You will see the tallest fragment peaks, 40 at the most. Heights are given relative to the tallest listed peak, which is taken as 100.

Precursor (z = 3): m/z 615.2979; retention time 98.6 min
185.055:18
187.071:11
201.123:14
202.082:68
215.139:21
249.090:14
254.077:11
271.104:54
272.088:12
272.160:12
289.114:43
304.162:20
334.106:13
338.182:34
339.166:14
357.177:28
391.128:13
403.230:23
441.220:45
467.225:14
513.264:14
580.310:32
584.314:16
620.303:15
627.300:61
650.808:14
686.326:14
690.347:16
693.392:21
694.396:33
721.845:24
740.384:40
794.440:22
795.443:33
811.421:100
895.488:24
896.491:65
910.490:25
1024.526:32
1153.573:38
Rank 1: SNSIAAM[+15.9949]ENVALWHER - near certain, 99%
Mods: oxidation on M7
Calculated monoisotopic mass: 1842.8683 Da
Error: +1.9 ppm
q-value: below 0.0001
From protein: Adenylosuccinate lyase (purB, Q8KDQ6)
Residues: 286-301
Species: Chlorobaculum tepidum
Measured neutral mass: 1842.872 Da
Order not fixed by the main ion series: S1-N2, E15-R16
Ion assignments:
* 304.162 = y2
* 441.220 = y3
* 627.300 = y4
* 740.384 = y5
* 811.421 = y6
* 910.490 = y7
* 1024.526 = y8
* 1153.573 = y9
* 650.808 = y10^2
* 686.326 = y11^2
* 721.845 = y12^2
* 202.082 = b2
* 289.114 = b3
* 185.055 = b2-NH3
* 271.104 = b3-H2O
* 272.088 = b3-NH3
* 201.123 = SI internal
* 272.160 = SIA internal
* 391.128 = M[+15.9949]EN internal
Looks chimeric with: DAM[+15.9949]TTLLEYR/2 at m/z 614.80, with b2 187.071, b3 334.106, y2 338.182, y3 467.225, y4 580.310, y5 693.392, y6 794.440, y7 895.488

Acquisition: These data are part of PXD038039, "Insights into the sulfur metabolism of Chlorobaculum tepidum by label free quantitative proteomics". Sample origin: Chlorobaculum tepidum TLS. Sample conditions: material: whole cell lysate; time: 40 hours post incubation. The digesting enzyme was trypsin. The method of fragmentation was HCD.